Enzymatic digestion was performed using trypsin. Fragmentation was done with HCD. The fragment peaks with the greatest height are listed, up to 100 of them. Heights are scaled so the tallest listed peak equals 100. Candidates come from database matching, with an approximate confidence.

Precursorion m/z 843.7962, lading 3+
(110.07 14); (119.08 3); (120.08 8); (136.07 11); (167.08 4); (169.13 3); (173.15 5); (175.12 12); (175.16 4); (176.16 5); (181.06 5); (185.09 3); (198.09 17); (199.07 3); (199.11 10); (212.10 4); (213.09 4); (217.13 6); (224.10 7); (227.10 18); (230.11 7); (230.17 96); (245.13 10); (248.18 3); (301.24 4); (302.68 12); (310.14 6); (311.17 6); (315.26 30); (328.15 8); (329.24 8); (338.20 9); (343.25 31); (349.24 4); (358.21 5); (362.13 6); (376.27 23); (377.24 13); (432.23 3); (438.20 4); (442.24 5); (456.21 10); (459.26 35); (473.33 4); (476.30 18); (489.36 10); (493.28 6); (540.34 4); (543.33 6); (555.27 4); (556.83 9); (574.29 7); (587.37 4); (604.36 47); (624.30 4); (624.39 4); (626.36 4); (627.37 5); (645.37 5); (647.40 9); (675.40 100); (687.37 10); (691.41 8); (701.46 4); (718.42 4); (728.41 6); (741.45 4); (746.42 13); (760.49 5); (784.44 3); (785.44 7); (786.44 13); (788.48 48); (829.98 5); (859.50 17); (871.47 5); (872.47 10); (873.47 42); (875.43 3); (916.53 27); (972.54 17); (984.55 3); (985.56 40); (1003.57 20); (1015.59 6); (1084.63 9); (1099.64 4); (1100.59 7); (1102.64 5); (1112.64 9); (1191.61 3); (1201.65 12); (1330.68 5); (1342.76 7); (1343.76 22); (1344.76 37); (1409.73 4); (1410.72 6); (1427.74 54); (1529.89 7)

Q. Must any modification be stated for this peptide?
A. Yes, it bears a TMT 6/10/11-plex tag on the N-terminus.

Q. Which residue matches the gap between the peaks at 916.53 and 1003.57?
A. The gap is 87.04, which matches serine (S), residue mass 87.03.

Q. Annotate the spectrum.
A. 175.12 y1 +R; 459.26 y4 +NGL; 574.29 y5 +D; 687.37 y6 +L; 786.44 y7 +V; 873.47 y8 +S; 972.54 y9 +V; 1100.59 y10 +Q; 1201.65 y11 +T; 1330.68 y12 +E; 1427.74 y13 +P; 377.24 b1 +(+229.16)-F; 476.30 b2 +V; 604.36 b3 +Q; 675.40 b4 +A; 788.48 b5 +L; 916.53 b6 +Q; 1003.57 b7 +S; 1102.64 b8 +V; 442.24 y4-NH3; 1409.73 y13-H2O; 1410.72 y13-NH3; 985.56 b7-H2O; 1084.63 b8-H2O; 349.24 a1; 647.40 a4; 760.49 a5; 199.11 PE-CO internal; 212.10 TQ-H2O internal; 227.10 PE internal; 230.11 TQ internal; 310.14 PET-H2O internal; 328.15 PET internal; 456.21 PETQ internal; 555.27 PETQV internal; 120.08 immonium F; 230.17 intact tag

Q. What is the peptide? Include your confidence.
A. (+229.16)-FVQALQSVPETQVSVLDNGLR, probability 99%